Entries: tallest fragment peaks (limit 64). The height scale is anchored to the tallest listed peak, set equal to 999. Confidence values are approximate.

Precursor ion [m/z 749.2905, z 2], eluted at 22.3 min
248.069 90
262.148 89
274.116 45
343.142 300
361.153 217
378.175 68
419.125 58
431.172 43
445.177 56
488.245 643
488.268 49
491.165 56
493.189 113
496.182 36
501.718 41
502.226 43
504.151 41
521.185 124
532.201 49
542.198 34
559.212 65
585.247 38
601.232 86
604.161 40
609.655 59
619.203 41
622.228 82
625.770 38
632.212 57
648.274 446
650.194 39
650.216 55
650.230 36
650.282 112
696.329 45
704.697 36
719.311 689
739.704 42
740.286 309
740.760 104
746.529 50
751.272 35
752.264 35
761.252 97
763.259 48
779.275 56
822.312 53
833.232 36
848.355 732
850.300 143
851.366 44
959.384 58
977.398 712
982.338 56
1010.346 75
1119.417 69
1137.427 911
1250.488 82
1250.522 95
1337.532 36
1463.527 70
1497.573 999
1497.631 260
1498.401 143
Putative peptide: C(cam)SLC(cam)EEAC(cam)PESR, probability 99%
Calculated monoisotopic mass: 1496.5694 Da; Matched intensity: 78%; Backbone bonds with an ion: 9 of 11; Stretches of unproven order: P9-E10, S11-R12
Fragment matches: y2 262.148 | y4 488.245 | y5 648.274 | y6 719.311 | y7 848.355 | y8 977.398 | y9 1137.427 | y10 1250.522 | y10++ 625.770 | y11 1337.532 | b2 248.069 | b3 361.153 | b4 521.185 | b5 650.230 | b6 779.275 | b7 850.300 | b8 1010.346 | y8-H2O 959.384 | y9-H2O 1119.417 | b3-H2O 343.142 | b5-H2O 632.212 | b6-H2O 761.252 | a4 493.189 | a5 622.228 | a6 751.272 | a7 822.312 | a8 982.338 | prec-H2O++ 740.286 | prec 1497.573 | int(C(cam)EE) 419.125

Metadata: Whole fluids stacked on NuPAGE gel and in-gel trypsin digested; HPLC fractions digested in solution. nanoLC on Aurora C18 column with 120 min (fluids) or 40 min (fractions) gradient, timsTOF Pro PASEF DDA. Cleavage enzyme: trypsin. For these measurements the instrument was timsTOF Pro.